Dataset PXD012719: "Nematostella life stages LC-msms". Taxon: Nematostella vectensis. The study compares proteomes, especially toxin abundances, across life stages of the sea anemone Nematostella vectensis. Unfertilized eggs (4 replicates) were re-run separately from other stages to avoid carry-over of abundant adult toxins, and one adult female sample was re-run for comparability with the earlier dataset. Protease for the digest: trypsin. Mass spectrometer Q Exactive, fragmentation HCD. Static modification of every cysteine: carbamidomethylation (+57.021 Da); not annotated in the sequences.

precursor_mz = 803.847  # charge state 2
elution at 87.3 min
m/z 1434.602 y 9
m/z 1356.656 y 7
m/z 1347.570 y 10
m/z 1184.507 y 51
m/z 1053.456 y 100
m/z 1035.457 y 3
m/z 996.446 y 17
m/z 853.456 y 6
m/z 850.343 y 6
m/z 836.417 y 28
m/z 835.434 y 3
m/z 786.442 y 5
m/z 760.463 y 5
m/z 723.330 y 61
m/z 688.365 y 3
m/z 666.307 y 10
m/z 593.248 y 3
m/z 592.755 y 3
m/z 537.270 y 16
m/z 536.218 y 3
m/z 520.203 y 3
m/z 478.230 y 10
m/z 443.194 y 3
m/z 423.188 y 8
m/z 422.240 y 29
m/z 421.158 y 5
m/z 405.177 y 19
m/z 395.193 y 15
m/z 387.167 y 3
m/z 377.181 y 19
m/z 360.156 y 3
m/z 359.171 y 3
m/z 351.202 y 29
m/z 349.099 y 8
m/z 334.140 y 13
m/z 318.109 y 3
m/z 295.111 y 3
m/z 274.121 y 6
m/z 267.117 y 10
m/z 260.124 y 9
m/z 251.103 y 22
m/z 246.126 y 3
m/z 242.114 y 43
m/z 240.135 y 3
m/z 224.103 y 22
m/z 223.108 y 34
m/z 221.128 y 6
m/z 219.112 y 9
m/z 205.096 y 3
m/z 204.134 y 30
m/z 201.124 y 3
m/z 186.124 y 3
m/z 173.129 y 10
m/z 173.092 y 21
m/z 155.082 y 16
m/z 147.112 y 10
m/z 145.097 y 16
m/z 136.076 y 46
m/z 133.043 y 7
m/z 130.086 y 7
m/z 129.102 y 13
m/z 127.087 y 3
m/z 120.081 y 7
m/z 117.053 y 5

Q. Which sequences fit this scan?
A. ATSYMGCIGEDAFGK
Estimated confidence: very strong, 99%
Runners-up: none

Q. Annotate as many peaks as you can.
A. 723.330 is y7; 1184.507 is y11; 136.076 is imm Y; 242.114 is b3-H2O; 223.108 is internal SY-CO; 204.134 is y2; 351.202 is y3; 422.240 is y4; 836.417 is y8; 251.103 is internal SY; 173.092 is b2; 405.177 is b4-H2O; 996.446 is y9; 537.270 is y5; 145.097 is a2; 155.082 is b2-H2O; 395.193 is a4; 129.102 is y1-H2O; 334.140 is internal DAF; 147.112 is y1; 267.117 is internal YM-CO; 666.307 is y6; 1347.570 is y12; 1434.602 is y13; 219.112 is internal AF; 260.124 is b3; 423.188 is b4; 349.099 is internal MGC; 133.043 is imm C(cam); 120.081 is imm F; 130.086 is y1-NH3; 274.121 is internal CI; 592.755 is y11^2; 205.096 is internal FG; 186.124 is y2-H2O; 295.111 is internal YM; 246.126 is internal CI-CO; 1035.457 is y10-H2O; 536.218 is b5-H2O